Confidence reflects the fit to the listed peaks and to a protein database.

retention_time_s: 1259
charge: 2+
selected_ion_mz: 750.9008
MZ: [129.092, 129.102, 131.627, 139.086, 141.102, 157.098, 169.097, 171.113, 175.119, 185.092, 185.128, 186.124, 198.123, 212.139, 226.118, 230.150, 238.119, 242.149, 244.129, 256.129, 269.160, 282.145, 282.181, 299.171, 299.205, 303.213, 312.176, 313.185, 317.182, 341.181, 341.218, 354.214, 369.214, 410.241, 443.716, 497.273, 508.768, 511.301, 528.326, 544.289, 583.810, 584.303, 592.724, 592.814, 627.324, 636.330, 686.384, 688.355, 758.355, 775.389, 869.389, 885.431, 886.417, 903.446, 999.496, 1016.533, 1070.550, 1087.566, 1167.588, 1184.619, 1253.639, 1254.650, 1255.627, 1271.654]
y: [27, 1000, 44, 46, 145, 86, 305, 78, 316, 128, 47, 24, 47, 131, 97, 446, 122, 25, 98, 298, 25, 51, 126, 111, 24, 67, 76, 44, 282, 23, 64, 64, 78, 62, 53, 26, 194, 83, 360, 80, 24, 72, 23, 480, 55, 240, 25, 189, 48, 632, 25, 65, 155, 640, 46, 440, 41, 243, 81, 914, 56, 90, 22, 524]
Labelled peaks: 175.119 = y1 +R; 303.213 = y2 +K; 528.326 = y4 +PQ; 688.355 = y5 +C[+57.0215]; 775.389 = y6 +S; 903.446 = y7 +Q; 1016.533 = y8 +L; 508.768 = y8 2+; 1087.566 = y9 +A; 544.289 = y9 2+; 1184.619 = y10 +P; 592.814 = y10 2+; 1271.654 = y11 +S; 636.330 = y11 2+; 230.150 = b2 +TK; 317.182 = b3 +S; 511.301 = y4-NH3; 758.355 = y6-NH3; 885.431 = y7-H2O; 886.417 = y7-NH3; 443.716 = y7-NH3 2+; 999.496 = y8-NH3; 1167.588 = y10-NH3; 583.810 = y10-H2O 2+; 584.303 = y10-NH3 2+; 1253.639 = y11-H2O; 627.324 = y11-H2O 2+; 212.139 = b2-H2O; 299.171 = b3-H2O; 141.102 = int. PA-CO; 157.098 = int. SP-CO; 169.097 = int. PA; 185.092 = int. SP; 185.128 = int. AL; 198.123 = int. PQ-CO; 226.118 = int. PQ; 238.119 = int. SPA-H2O; 242.149 = int. LQ; 256.129 = int. SPA; 282.181 = int. PAL; 313.185 = int. KSP; 354.214 = int. PQK; 369.214 = int. SPAL; 410.241 = int. PALQ; 497.273 = int. PALQS
Candidate: TKSPALQSC[+57.0215]PQKR
Chance of being right: 99%
Theoretical neutral mass: 1499.7878 Da; Explained intensity: 83%; Cleavages seen: 10 of 12; Source protein: Small ribosomal subunit protein uS12 (rpsL, Q73NV5); Measured neutral mass: 1499.787 Da

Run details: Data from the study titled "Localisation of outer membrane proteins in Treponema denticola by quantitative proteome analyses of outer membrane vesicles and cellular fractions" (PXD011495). The sample was prepared from Treponema denticola ATCC 35405. Conditions of this sample: strain: ATCC 35405. Peptides were generated by digestion with trypsin. Fragmentation by HCD; spectra measured on Q Exactive.